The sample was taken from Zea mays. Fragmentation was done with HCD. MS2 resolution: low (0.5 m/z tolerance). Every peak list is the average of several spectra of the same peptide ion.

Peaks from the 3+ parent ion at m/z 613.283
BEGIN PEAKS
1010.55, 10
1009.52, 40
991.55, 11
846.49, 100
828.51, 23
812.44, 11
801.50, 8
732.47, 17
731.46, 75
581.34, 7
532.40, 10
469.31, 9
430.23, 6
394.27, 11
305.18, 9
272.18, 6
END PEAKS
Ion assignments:
m/z 731.46: y7
m/z 846.49: y8 +D
m/z 1009.52: y9 +Y
m/z 828.51: y8-H2O
m/z 991.55: y9-H2O
m/z 469.31: b4-H2O
m/z 812.44: b7-NH3
m/z 801.50: a7
m/z 732.47: y7 13C
m/z 1010.55: y9 13C
Best match: KQDN[Deamidated]GVWYDDSSAPVR (prob. 0.80); alternatively KQ[Deamidated]DNGVWYDDSSAPVR (prob. 0.10)
The peaks do not settle the modification site.
Species: Zea mays